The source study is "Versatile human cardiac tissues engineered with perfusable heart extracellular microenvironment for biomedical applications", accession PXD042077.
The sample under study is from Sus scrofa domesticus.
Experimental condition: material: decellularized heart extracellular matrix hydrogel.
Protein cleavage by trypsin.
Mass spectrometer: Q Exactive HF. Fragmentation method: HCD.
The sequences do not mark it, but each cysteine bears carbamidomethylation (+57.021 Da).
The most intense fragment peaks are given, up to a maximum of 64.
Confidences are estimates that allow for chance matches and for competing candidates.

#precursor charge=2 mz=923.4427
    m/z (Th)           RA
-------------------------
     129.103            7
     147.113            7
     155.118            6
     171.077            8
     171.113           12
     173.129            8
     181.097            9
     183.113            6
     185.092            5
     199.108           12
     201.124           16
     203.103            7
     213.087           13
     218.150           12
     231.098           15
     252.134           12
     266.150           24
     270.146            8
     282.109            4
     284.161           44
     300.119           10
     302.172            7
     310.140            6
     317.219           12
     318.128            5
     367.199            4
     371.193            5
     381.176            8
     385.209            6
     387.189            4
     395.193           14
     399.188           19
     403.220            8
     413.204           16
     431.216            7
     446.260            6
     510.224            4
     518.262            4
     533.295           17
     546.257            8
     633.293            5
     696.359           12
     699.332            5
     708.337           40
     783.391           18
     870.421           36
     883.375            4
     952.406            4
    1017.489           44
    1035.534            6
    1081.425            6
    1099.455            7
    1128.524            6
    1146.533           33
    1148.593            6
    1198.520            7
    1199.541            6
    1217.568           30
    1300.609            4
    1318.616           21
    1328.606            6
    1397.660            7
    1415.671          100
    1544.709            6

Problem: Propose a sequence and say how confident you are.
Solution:
1) LSTEPTAEFSSYSEVAK, probability 0.99

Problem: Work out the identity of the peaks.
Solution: y1 147.113, y2 218.150, y3 317.219, y4 446.260, y5 533.295, y6 696.359, y7 783.391, y8 870.421, y9 1017.489, y10 1146.533, y11 1217.568, y12 1318.616, y13 1415.671, y13++ 708.337, y14 1544.709, b2 201.124, b3 302.172, b4 431.216, y1-H2O 129.103, y10-H2O 1128.524, y12-H2O 1300.609, y13-H2O 1397.660, y13-H2O++ 699.332, b2-H2O 183.113, b3-H2O 284.161, b4-H2O 413.204, a2 173.129, a4 403.220, int(VA) 171.113, int(PT-H2O) 181.097, int(PT) 199.108, int(TE-CO) 203.103, int(TE-H2O) 213.087, int(TE) 231.098, int(PTA-H2O) 252.134, int(PTA) 270.146, int(STE-H2O) 300.119, int(STE) 318.128, int(SEVA) 387.189, int(EPTA) 399.188, int(PTAEF) 546.257, int(PTAEFS) 633.293

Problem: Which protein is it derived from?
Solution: Reticulon (RTN4, A0A8D1UIZ3), residues 715 to 731.

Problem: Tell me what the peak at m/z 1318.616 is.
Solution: It is y12 at m/z 1318.616: the last 12 residues (TAEFSSYSEVAK), charge 1+.

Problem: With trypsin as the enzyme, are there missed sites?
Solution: Count: 0.